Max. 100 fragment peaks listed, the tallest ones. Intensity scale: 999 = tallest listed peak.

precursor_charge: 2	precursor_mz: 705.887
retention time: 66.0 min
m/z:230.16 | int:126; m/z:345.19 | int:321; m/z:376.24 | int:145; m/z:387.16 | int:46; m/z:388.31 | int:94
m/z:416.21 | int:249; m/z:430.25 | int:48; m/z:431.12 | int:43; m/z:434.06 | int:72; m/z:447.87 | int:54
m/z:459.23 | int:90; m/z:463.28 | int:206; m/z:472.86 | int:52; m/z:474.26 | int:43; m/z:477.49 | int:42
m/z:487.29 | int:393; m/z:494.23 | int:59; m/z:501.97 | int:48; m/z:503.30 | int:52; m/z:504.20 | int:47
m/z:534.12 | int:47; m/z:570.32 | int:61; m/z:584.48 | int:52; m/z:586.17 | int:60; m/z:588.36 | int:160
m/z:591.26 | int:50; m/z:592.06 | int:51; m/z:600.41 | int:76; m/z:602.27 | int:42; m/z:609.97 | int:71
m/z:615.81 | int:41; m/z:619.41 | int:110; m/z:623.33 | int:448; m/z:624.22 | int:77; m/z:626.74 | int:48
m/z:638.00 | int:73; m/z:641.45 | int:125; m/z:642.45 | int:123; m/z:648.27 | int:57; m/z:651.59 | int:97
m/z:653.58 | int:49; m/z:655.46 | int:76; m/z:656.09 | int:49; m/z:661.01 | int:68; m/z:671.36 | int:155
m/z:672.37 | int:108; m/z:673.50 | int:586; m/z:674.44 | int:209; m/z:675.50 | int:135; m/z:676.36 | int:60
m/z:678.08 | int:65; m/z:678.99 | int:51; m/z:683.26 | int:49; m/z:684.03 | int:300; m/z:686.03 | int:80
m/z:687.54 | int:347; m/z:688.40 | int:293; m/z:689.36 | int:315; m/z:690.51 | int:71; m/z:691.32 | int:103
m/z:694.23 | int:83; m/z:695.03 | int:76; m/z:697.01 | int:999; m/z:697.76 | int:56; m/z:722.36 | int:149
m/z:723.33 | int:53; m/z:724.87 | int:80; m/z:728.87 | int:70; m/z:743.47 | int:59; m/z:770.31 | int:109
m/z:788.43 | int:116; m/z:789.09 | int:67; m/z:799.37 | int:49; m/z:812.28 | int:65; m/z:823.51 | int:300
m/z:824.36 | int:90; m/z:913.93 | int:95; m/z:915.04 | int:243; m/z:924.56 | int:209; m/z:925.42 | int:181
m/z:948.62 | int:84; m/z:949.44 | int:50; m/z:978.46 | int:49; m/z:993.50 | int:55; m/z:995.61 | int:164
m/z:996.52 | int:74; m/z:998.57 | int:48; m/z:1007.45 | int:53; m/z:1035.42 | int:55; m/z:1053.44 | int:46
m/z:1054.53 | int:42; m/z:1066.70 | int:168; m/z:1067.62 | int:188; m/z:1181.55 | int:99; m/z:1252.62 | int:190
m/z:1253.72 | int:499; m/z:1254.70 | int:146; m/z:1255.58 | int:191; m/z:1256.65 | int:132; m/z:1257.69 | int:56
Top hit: [+229.1629]-DAATTVC[+57.0215]SK[+229.1629] [high, 99%]
Modified residues: a TMT 6/10/11-plex tag on the N-terminus, carbamidomethylation on C7 and a TMT 6/10/11-plex tag on K9
Molecular formula: C53[13C]8H105N13[15N]2O20S
Intensity explained: 42%
Backbone bonds with an ion: 8 of 8
From protein: Rho GTPase-activating protein 29 (ARHGAP29, Q52LW3)
Position in protein: 1060-1068
Residues the ladder does not order: none
Fragment assignments: 376.24: y1 +K[+229.1629], 463.28: y2 +S, 623.33: y3 +C[+57.0215], 722.36: y4 +V, 823.51: y5 +T, 924.56: y6 +T, 995.61: y7 +A, 1066.70: y8 +A, 345.19: b1 +[+229.1629]-D, 416.21: b2 +A, 487.29: b3 +A, 588.36: b4 +T, 689.36: b5 +T, 788.43: b6 +V, 948.62: b7 +C[+57.0215], 1035.42: b8 +S, 978.46: y7-NH3, 570.32: b4-H2O, 671.36: b5-H2O, 388.31: a2, 459.23: a3, 697.01: precursor-H2O^2+, 624.22: y3 isotope, 690.51: b5 isotope, 723.33: y4 isotope, 824.36: y5 isotope, 949.44: b7 isotope, 996.52: y7 isotope

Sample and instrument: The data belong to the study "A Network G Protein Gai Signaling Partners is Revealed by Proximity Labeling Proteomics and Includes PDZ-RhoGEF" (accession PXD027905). Source organism: Homo sapiens. Protein cleavage by trypsin. Fragment spectra were generated by CID and measured on Orbitrap Fusion. Fragment m/z values are accurate only to about 0.5.